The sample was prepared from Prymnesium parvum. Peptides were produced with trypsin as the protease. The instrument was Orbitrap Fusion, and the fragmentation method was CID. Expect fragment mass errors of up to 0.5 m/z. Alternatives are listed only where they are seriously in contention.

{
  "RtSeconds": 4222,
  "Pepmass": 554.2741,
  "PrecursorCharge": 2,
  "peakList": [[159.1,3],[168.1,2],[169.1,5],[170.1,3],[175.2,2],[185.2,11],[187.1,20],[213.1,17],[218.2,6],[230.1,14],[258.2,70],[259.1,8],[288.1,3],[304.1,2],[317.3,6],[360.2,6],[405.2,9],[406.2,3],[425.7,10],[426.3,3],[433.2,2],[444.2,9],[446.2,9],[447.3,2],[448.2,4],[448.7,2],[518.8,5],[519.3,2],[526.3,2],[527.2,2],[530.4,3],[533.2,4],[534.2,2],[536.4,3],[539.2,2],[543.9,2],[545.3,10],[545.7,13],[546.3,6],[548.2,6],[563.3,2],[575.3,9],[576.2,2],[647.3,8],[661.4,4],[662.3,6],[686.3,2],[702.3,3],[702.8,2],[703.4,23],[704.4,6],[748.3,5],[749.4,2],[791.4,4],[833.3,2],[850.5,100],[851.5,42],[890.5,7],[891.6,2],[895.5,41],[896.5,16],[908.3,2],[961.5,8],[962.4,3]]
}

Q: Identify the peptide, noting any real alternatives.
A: AWFQEEVAK, probability 99%

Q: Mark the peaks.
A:
218.2	y2
317.3	y3
446.2	y4
575.3	y5
703.4	y6
850.5	y7
425.7	y7^2
518.8	y8^2
258.2	b2
405.2	b3
533.2	b4
662.3	b5
791.4	b6
890.5	b7
961.5	b8
686.3	y6-NH3
230.1	a2
545.3	parent-H2O^2
159.1	imm. W
447.3	y4 M+1
534.2	b4 M+1
576.2	y5 M+1
704.4	y6 M+1
851.5	y7 M+1
891.6	b7 M+1
962.4	b8 M+1

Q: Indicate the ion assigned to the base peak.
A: Ion y7 is the peak at m/z 850.5: the last 7 residues (FQEEVAK), charge 1+.

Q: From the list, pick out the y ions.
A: y2, y3, y4, y5, y6, y7 and y8.

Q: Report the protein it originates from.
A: Distal membrane arm assembly complex 2-like protein (AB1Y20_015969, A0AB34K2G3), residues 212 to 220.

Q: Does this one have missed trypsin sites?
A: The peptide contains none.